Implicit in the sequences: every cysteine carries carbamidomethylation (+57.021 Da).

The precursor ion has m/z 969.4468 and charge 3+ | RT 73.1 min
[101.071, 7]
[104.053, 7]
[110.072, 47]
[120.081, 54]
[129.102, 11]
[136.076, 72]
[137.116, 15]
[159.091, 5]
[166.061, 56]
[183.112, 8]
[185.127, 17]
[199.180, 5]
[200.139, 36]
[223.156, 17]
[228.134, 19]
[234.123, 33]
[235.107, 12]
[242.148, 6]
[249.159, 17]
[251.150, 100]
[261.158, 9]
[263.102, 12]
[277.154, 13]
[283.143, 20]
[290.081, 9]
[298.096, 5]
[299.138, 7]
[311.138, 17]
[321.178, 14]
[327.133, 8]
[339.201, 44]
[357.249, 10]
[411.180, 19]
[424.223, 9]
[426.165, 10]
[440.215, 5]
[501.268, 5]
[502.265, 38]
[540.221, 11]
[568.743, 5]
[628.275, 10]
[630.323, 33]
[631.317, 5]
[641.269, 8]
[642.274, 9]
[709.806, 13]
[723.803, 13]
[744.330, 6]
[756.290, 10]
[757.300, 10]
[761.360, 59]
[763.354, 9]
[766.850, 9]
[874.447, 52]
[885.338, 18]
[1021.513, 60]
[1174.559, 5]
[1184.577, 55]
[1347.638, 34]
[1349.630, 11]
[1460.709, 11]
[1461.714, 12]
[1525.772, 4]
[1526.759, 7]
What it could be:
  IHCETDEK[Label:13C(6)15N(2)]DFYLYYFLMQYPGR[Label:13C(6)15N(4)] (99%)
Mods: a heavy SILAC label on K8 and a heavy SILAC label on R22; Elemental formula: C122[13C]12H186N24[15N]6O38S2; Calculated monoisotopic mass: 2905.3210 Da; Backbone bonds with an ion: 19 of 21; From protein: ATP-dependent RNA helicase DDX24 (DDX24, Q9GZR7); Location: 568-589
What each peak is: {"y1 +R[Label:13C(6)15N(4)]": 185.13, "y2 +G": 242.15, "y3 +P": 339.20, "y4 +Y": 502.27, "y5 +Q": 630.32, "y6 +M": 761.36, "y7 +L": 874.45, "y8 +F": 1021.51, "y9 +Y": 1184.58, "y10 +Y": 1347.64, "b2 +IH": 251.15, "b3 +C": 411.18, "b4 +E": 540.22, "b5 +T": 641.27, "b6 +D": 756.29, "b7 +E": 885.34, "b9 2+ +K[Label:13C(6)15N(2)]D": 568.74, "b10 2+ +F": 642.27, "b11 2+ +Y": 723.80, "y6-NH3": 744.33, "a2": 223.16, "int. DF-CO": 235.11, "int. YL-CO": 249.16, "int. FL": 261.16, "int. DF": 263.10, "int. YL": 277.15, "int. FY-CO": 283.14, "int. CE": 290.08, "int. HC": 298.10, "int. YY-CO": 299.14, "int. FY": 311.14, "int. YY": 327.13, "int. FYL": 424.22, "int. DFY": 426.17, "int. YLY": 440.22, "Imm-Q": 101.07, "Imm-M": 104.05, "Imm-H": 110.07, "Imm-F": 120.08, "Imm-Y": 136.08}

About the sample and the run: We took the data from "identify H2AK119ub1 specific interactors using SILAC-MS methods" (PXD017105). Sample origin: Homo sapiens. Sample conditions: strain: HEK293T; material: nuclear extract pull-down; extract: mononucleosome pull-down, in-gel digest; bait: H2AK119ub1 mononucleosome and unmodified H2A mononucleosome mixed. Cleavage enzyme: trypsin. Spectra were acquired by HCD fragmentation; the instrument was Q Exactive.